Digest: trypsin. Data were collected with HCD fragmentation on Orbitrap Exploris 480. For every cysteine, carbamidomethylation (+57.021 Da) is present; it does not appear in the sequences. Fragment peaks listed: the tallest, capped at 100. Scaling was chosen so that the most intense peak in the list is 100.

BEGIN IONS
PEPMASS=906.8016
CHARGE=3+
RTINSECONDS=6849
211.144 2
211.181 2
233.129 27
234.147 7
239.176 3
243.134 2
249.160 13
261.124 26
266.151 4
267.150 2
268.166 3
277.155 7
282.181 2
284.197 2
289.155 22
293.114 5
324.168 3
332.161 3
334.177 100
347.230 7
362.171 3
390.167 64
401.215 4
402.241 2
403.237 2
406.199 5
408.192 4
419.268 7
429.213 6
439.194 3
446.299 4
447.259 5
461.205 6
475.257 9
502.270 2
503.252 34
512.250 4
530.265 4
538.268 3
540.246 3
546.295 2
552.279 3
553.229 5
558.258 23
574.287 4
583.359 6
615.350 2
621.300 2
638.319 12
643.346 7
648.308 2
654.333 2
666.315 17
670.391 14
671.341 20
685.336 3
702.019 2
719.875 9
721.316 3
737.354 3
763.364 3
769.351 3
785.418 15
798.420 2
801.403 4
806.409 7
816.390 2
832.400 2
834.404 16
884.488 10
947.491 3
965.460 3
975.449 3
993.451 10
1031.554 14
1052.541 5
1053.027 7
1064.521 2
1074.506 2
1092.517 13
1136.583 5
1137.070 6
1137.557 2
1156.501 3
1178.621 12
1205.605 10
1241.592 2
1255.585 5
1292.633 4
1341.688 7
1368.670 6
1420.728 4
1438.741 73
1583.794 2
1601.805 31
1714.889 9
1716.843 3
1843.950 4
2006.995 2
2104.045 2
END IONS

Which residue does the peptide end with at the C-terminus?
Residue: lysine (K).

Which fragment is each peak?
{"y2": 234.147, "y3": 347.230, "y4": 446.299, "y5": 583.359, "y6": 670.391, "y7": 785.418, "y8": 884.488, "y9": 1031.554, "y10": 1178.621, "y11": 1341.688, "y11++": 671.341, "y12": 1438.741, "y12++": 719.875, "y13": 1601.805, "y13++": 801.403, "y14": 1714.889, "y15": 1843.950, "y16": 2006.995, "y17": 2104.045, "y19++": 1136.583, "b3": 334.177, "b4": 447.259, "b6": 615.350, "y12-H2O": 1420.728, "y13-H2O": 1583.794, "a4": 419.268, "int(LP)": 211.144, "int(PY-CO)": 233.129, "int(EI)": 243.134, "int(LY-CO)": 249.160, "int(PY)": 261.124, "int(PAP)": 266.151, "int(LY)": 277.155, "int(LPA)": 282.181, "int(YE)": 293.114, "int(SHV)": 324.168, "int(APY)": 332.161, "int(FVD)": 362.171, "int(PYE)": 390.167, "int(YEI)": 406.199, "int(PYF)": 408.192, "int(PAPY)": 429.213, "int(VDSH)": 439.194, "int(APYE)": 461.205, "int(PYEI)": 503.252, "int(PAPYE)": 558.258, "int(PYFFV)": 654.333, "int(PYEIY)": 666.315, "int(PYEIYP)": 763.364}

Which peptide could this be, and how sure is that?
GLYLPAPYEIYPYFFVDSHVISK - near certain, 99%

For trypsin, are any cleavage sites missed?
None.